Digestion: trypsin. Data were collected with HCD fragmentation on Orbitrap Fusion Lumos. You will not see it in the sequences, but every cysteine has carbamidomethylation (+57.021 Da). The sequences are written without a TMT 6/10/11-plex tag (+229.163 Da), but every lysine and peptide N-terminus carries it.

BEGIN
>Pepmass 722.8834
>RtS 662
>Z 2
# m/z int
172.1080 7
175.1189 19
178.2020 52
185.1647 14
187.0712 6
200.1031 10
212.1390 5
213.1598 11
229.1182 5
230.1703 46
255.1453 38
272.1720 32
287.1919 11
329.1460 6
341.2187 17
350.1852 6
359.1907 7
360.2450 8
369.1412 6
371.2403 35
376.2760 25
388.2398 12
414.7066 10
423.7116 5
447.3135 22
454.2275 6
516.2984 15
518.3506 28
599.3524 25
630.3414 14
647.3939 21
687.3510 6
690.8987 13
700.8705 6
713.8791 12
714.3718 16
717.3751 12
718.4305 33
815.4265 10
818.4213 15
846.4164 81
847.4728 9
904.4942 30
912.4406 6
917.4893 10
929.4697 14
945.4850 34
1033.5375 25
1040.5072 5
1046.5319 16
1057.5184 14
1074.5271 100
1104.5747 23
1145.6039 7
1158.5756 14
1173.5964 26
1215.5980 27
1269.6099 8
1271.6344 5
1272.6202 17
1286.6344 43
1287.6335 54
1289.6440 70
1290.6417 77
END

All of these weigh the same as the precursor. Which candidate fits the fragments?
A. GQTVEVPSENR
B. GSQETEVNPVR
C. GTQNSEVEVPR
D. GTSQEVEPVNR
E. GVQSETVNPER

Answer: C
Per candidate, the matched b and y ions number 5 for A, 5 for B, 17 for C, 5 for D and 3 for E.

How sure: 99%
Assignments: 175.1189 y1; 229.1182 internal EV; 230.1703 tag ion; 255.1453 y2-NH3; 272.1720 y2; 287.1919 b1; 360.2450 a2; 371.2403 y3; 388.2398 b2; 516.2984 b3; 599.3524 y5; 630.3414 b4; 713.8791 precursor-H2O^2+; 714.3718 precursor-NH3^2+; 717.3751 b5; 815.4265 y7; 818.4213 a6; 846.4164 b6; 912.4406 y8-NH3; 917.4893 a7; 929.4697 y8; 945.4850 b7; 1040.5072 y9-NH3; 1046.5319 a8; 1057.5184 y9; 1074.5271 b8; 1145.6039 a9; 1158.5756 y10; 1173.5964 b9